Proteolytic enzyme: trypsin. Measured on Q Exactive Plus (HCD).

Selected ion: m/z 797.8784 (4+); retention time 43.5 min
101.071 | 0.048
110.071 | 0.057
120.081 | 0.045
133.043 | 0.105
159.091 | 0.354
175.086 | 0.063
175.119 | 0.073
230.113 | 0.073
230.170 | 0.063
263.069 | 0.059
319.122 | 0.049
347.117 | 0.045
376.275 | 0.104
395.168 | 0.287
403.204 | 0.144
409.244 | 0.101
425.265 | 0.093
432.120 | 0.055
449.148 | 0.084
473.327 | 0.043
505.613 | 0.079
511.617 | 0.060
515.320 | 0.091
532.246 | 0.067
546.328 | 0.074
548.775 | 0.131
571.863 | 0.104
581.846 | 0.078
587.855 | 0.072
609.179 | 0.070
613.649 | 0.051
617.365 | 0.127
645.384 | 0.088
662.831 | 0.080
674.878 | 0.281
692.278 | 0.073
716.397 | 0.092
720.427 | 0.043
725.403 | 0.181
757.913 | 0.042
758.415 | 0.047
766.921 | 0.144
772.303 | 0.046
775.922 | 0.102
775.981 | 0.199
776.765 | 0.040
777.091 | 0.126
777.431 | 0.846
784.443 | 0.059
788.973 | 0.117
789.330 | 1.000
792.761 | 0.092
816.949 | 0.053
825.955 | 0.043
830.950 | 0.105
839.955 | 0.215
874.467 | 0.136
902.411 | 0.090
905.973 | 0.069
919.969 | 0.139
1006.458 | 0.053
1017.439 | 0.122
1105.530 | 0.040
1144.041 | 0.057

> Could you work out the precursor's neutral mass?
The value is 3187.484 Da, the product of (m/z − 1.00728) and 4.

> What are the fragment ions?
{"y1": 175.119, "y4": 403.204, "y5": 532.246, "y6": 692.278, "y7": 789.330, "y7^2": 395.168, "y8": 902.411, "y9": 1017.439, "b3^2": 425.265, "b5^2": 546.328, "b6^2": 581.846, "b7^2": 617.365, "b8^2": 674.878, "b9^2": 725.403, "b10^2": 775.922, "b11^2": 839.955, "b12^2": 919.969, "b15^2": 1144.041, "y7-NH3": 772.303, "b9-H2O^2": 716.397, "b10-H2O^2": 766.921, "b11-H2O^2": 830.950, "int. TQ": 230.113, "int. M[Oxidation]D": 263.069, "int. C[Carbamidomethyl]W-CO": 319.122, "int. C[Carbamidomethyl]W": 347.117, "int. WM[Oxidation]D": 449.148, "int. C[Carbamidomethyl]WM[Oxidation]D": 609.179, "immonium Q": 101.071, "immonium F": 120.081, "immonium C(cam)": 133.043, "immonium W": 159.091, "cleaved tag": 230.170}

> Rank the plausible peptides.
[TMT6plex]-K[TMT6plex]FDIEAADTTQC[Carbamidomethyl]WM[Oxidation]DIPC[Carbamidomethyl]EGGNR [99%]